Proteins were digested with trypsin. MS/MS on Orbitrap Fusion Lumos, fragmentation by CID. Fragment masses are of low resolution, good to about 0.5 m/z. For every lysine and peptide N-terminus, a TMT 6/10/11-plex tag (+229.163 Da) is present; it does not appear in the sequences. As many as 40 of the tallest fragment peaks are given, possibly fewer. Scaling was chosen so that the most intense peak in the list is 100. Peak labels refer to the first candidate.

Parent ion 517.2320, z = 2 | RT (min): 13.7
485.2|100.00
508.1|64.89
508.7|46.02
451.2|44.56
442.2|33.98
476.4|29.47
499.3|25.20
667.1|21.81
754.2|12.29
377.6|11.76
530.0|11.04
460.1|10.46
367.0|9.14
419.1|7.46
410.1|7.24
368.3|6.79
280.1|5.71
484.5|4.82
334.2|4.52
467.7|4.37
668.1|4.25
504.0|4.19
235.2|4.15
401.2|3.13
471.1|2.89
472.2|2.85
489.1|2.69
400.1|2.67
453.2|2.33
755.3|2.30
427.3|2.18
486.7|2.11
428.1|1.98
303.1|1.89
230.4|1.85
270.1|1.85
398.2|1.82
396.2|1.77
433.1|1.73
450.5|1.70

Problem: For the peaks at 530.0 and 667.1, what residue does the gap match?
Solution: Here the gap is 137.1, a match for histidine (H) with its residue mass of 137.1.

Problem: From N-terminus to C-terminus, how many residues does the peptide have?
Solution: Length: 7 residues.

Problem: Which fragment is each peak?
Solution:
280.1 → y2 +M(+15.99)N
367.0 → y3 +S
504.0 → y4 +H
530.0 → b3 +NAD
667.1 → b4 +H
754.2 → b5 +S
377.6 → b5++
451.2 → b6++ +M(+15.99)
508.1 → p-H2O++
668.1 → b4 isotope
755.3 → b5 isotope

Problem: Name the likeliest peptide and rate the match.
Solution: NADHSM(+15.99)N
How sure: strong